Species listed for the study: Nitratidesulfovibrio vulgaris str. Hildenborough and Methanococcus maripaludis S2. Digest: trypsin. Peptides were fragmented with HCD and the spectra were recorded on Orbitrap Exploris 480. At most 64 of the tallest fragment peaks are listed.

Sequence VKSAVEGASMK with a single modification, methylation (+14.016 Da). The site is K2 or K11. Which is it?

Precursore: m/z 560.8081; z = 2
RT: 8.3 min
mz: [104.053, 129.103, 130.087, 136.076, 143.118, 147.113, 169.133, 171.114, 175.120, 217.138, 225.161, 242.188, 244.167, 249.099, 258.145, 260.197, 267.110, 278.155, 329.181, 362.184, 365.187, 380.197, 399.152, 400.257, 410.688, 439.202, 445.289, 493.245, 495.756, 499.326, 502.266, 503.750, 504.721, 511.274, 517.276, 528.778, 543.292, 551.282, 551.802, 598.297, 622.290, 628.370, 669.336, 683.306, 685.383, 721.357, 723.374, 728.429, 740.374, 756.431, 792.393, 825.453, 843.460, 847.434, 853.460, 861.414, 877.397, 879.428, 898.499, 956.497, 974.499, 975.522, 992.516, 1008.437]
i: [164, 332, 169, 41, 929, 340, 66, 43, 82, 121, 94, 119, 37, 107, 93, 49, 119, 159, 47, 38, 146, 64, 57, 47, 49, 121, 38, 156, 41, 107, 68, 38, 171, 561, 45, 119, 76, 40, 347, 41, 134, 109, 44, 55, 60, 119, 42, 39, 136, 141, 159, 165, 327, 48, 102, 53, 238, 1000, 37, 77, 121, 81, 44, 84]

K2 accounts for y1 at 147.113, b9 at 843.460 and y9 at 879.428, which K11 cannot do. Modified at K2: VK(me)SAVEGASMK.

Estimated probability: 90%
Fragment assignments:
y1: 147.113
y2: 278.155
y3: 365.187
y5: 493.245
y6: 622.290
y7: 721.357
y8: 792.393
y9: 879.428
y10²⁺: 511.274
b2: 242.188
b4: 400.257
b5: 499.326
b6: 628.370
b8: 756.431
b9: 843.460
b10: 974.499
y1-H2O: 129.103
y1-NH3: 130.087
y9-H2O: 861.414
y10-H2O²⁺: 502.266
b2-NH3: 225.161
b9-H2O: 825.453
b10-H2O: 956.497
a8: 728.429
precursor-H2O²⁺: 551.802
internal AV-CO: 143.118
internal AV: 171.114
internal SAV: 258.145
immonium M: 104.053